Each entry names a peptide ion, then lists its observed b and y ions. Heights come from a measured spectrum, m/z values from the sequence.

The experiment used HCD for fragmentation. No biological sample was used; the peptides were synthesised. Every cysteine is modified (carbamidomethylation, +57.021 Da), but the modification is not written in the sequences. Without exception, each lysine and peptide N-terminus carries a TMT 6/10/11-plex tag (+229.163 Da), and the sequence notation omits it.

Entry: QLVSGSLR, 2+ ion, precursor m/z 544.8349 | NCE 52
175.1190 83 y1
288.2030 9 y2
358.2288 100 b1
375.2350 3 y3
432.2565 5 y4
471.3128 60 b2
519.2885 6 y5
570.3813 18 b3
618.3569 4 y6
657.4133 9 b4
714.4348 6 b5
731.4410 3 y7
801.4668 1 b6

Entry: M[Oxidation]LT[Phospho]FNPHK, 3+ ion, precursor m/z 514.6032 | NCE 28
257.1710 16 y2(2+)
305.6974 100 y3(2+)
362.7188 5 y4(2+)
376.2757 25 y1
377.2056 2 b1
436.2530 12 y5(2+)
490.2897 3 b2
513.3347 16 y2
526.7600 1 y6(2+)
610.3874 18 y3
932.4150 9 b5

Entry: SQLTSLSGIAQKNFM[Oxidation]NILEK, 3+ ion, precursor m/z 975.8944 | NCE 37
317.2022 42 b1
376.2757 100 y1
445.2608 67 b2
505.3183 47 y2
558.3448 53 b3
618.4024 58 y3
659.3926 34 b4
731.4865 18 y4
746.4246 36 b5
837.0035 29 b12(2+)
845.5294 29 y5
859.5087 28 b6
894.0250 36 b13(2+)
905.5185 7 y11(2+)
946.5406 25 b7
967.5592 21 b14(2+)
1003.5621 32 b8
1098.0984 8 b16(2+)
1116.6462 26 b9
1187.6833 12 b10
1315.7419 8 b11

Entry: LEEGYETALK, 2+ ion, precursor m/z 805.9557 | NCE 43
343.2543 78 b1
376.2757 100 y1
472.2969 83 b2
489.3598 41 y2
560.3969 31 y3
601.3395 41 b3
658.3609 47 b4
661.4446 31 y4
790.4872 11 y5
821.4243 29 b5
950.4669 43 b6
953.5505 4 y6
1010.5720 13 y7
1051.5145 27 b7
1122.5516 13 b8
1139.6146 6 y8
1235.6357 6 b9
1268.6571 7 y9